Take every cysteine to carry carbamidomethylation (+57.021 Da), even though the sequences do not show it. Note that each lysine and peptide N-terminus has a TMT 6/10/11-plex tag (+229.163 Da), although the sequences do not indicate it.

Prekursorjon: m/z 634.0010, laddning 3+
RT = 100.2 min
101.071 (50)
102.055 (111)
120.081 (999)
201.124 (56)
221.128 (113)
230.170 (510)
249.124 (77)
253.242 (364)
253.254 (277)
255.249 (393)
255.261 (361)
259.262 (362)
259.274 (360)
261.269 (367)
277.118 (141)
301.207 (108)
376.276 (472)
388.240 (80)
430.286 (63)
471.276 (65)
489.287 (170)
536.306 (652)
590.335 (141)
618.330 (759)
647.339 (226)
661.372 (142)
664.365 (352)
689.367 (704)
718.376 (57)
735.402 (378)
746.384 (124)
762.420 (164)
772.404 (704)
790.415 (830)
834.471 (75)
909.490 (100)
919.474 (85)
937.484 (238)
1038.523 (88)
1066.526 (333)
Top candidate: ASTEATFEVAQCK, probability 0.99
Mods: only the fixed ones
Elemental formula: C76[13C]8H136N18[15N]2O27S
Precursor neutral mass: 1898.981 Da
Specificity: one end was not made by the enzyme
Order taken from the database: none
Assigned peaks:
376.276 → y(1)+
536.306 → y(2)+
664.365 → y(3)+
735.402 → y(4)+
834.471 → y(5)+
301.207 → b(1)+
388.240 → b(2)+
489.287 → b(3)+
618.330 → b(4)+
689.367 → b(5)+
790.415 → b(6)+
937.484 → b(7)+
1066.526 → b(8)+
647.339 → y(3)-NH3+
718.376 → y(4)-NH3+
471.276 → b(3)-H2O+
772.404 → b(6)-H2O+
919.474 → b(7)-H2O+
590.335 → a(4)+
661.372 → a(5)+
762.420 → a(6)+
909.490 → a(7)+
221.128 → internal-TF-CO
249.124 → internal-TF
277.118 → internal-FE
101.071 → immonium Q
102.055 → immonium E
120.081 → immonium F
230.170 → intact tag

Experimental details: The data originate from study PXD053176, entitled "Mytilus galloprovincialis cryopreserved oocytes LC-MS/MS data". The sample material stems from Mytilus galloprovincialis. Recorded for this sample: material: oocytes; multiplexed conditions: seawater control, DMSO 1.5 M, ethylene glycol 1.5 M, each cryoprotectant with flash freezing or monitored slow freezing; fraction: 4. Proteolysis: trypsin. Acquisition instrument: LTQ Orbitrap Elite.